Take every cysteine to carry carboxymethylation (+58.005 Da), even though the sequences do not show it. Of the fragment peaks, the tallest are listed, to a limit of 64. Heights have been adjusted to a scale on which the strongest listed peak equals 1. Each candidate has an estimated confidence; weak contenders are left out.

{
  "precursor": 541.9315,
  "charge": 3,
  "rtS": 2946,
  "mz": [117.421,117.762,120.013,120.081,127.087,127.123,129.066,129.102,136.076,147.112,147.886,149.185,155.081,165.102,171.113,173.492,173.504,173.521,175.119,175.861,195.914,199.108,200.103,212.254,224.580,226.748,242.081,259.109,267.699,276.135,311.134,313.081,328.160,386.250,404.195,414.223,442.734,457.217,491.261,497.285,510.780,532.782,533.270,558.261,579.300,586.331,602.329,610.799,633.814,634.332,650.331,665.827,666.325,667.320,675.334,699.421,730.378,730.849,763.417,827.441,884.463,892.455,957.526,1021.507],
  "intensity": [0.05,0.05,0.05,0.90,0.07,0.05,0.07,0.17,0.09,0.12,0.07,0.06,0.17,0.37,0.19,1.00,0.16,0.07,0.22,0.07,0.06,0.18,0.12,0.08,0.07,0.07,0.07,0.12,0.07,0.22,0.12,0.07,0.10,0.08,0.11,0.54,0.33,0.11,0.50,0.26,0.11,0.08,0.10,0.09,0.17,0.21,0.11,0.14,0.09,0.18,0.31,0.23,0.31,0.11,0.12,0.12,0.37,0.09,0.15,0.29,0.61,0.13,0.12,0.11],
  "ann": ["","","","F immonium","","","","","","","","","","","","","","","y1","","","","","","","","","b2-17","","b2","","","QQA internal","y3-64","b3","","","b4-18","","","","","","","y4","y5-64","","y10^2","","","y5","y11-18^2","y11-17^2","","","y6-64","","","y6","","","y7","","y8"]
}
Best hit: FQQAQEELAEM[Oxidation]KR - very strong
Elemental formula: C68H110N20O24S
Mass error: +0.3 ppm
Matched intensity: 32%
Backbone bonds with an ion: 8 of 12
Protein: Ankycorbin (RAI14, Q9P0K7)
Location: 856-868
Precursor neutral mass: 1622.773 Da
Order not shown by the fragments: F1-Q2, A4-Q5, E10-K12

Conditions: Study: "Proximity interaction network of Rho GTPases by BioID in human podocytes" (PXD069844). Source organism: Homo sapiens. For digestion, trypsin was used. Recorded on Orbitrap Fusion.